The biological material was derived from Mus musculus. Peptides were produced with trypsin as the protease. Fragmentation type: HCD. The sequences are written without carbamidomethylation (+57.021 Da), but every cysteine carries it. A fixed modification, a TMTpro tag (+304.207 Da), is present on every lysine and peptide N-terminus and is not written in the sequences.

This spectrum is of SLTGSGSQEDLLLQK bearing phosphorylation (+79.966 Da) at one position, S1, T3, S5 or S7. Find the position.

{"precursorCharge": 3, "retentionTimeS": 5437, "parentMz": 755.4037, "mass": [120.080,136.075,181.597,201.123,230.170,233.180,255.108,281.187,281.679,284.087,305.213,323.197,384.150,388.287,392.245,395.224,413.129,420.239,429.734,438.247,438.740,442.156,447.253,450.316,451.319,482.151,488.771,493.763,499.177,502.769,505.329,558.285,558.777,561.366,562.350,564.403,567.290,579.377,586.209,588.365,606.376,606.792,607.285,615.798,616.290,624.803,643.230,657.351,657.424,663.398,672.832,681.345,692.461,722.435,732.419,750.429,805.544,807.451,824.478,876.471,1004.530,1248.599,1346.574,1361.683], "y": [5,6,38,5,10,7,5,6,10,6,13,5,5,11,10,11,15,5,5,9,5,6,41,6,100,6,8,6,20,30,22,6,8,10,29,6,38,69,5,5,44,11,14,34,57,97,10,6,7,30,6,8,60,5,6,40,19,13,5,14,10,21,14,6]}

Judged by b5 at 750.429 and b6 at 807.451, the fit is to S7 and not to S5. Agreement with b3 at 606.376, b4 at 663.398 and b5 at 750.429 is found for S7 but not for T3. S7 fits b3 at 606.376, b4 at 663.398 and b5 at 750.429; the alternative, S1, fails to. Site = S7; peptide = SLTGSGS[Phospho]QEDLLLQK.

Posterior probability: 0.99
Interpreted peaks: 281.68 -> y2-NH3²⁺ | 305.21 -> tag ion | 392.25 -> b1 | 451.32 -> y1 | 505.33 -> b2 | 561.37 -> y2-H2O | 562.35 -> y2-NH3 | 579.38 -> y2 | 588.37 -> b3-H2O | 606.38 -> b3 | 663.40 -> b4 | 692.46 -> y3 | 722.44 -> a5 | 732.42 -> b5-H2O | 750.43 -> b5 | 805.54 -> y4 | 807.45 -> b6 | 876.47 -> b7-H3PO4 | 1004.53 -> b8-H3PO4 | 1248.60 -> b10-H3PO4 | 1346.57 -> b10 | 1361.68 -> b11-H3PO4